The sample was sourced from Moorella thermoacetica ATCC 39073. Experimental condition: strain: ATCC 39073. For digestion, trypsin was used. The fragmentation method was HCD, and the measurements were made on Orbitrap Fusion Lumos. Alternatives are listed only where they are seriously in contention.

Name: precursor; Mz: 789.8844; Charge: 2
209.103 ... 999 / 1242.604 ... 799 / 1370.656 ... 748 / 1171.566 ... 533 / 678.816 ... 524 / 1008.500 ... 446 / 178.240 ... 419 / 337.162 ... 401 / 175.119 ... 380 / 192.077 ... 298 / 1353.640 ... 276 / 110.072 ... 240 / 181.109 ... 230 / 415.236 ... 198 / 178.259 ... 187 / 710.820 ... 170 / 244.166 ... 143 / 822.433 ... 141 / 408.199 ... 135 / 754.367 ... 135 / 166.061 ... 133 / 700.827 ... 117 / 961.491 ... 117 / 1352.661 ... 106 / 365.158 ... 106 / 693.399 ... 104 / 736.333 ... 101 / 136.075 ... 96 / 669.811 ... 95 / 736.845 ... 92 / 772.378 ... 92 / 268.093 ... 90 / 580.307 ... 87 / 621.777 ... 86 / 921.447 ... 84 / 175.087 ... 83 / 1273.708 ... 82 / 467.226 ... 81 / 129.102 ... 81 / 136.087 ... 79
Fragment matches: y1 +R = 175.119; y3 +YE = 467.226; y4 +I = 580.307; y5 +I = 693.399; y6 +E = 822.433; y8 +GE = 1008.500; y9 +Y = 1171.566; y10 +A = 1242.604; y11 +Q = 1370.656; y12^2+ +H = 754.367; b2 +AH = 209.103; b3 +Q = 337.162; b4 +A = 408.199; y11-H2O = 1352.661; y11-NH3 = 1353.640; a2 = 181.109; imm H = 110.072; imm Y = 136.075
Peptide matches:
#1 AHQAYGEEIIYER [very strong]
Modifications: none; Chemical formula: C70H103N19O23; Calculated mass: 1577.7474 Da; Precursor error: +4.3 ppm; Share of listed intensity explained: 64%; Bonds covered: 10 of 12